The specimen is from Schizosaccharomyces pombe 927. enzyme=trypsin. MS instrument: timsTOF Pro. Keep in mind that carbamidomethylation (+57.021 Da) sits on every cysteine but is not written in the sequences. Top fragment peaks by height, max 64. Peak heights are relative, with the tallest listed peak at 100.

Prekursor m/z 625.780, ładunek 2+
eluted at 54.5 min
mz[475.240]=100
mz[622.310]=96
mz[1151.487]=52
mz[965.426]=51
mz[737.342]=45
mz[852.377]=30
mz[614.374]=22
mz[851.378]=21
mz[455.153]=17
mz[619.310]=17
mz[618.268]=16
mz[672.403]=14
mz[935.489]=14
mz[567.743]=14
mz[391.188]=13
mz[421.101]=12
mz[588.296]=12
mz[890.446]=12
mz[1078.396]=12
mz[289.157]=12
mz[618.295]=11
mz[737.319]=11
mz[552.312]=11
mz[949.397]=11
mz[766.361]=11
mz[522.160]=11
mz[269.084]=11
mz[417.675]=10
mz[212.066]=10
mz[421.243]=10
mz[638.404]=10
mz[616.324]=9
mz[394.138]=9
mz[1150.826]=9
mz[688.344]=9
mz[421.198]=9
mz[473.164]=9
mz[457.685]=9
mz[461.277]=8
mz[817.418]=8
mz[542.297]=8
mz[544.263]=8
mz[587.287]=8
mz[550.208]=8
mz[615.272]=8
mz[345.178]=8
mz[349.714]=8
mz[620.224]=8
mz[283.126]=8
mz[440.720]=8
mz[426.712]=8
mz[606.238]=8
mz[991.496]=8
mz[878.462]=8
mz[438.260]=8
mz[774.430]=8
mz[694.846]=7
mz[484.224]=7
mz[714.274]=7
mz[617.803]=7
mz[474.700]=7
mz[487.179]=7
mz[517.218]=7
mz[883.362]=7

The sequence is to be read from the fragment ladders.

From precursor m/z 625.780 and charge 2+, the neutral mass comes to 1249.545 Da.

y ions read from the C-terminal end; the starting point is water plus a proton (19.018):
y2 289.157: +270.139 = tentatively N + R, order unknown
y3 475.240: +186.083 = W
y4 622.310: +147.070 = F
y5 737.342: +115.032 = D
y6 851.378: +114.036 = N
y7 965.426: +114.048 = N
y? 1151.487: +186.061 = tentatively W, or A + D, or E + G, order unknown
MH+ minus the last y ion: 99.07 = V

These steps get as far as V<gap 186.061>NNDFW<gap 270.139>, leaving the gaps open.

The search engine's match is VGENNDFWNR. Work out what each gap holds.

- GE: calculated 186.064, observed 186.061
- NR: calculated 270.144, observed 270.139
Calculated mass 1249.548 Da; observed 1249.545 Da.

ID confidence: near certain, 99%
What each peak is:
475.24	y3
622.31	y4
1151.49	y9
965.43	y7
737.34	y5
851.38	y6
567.74	y9-NH3++
289.16	y2
417.68	y6-NH3++
473.16	internal ENND
474.70	y7-NH3++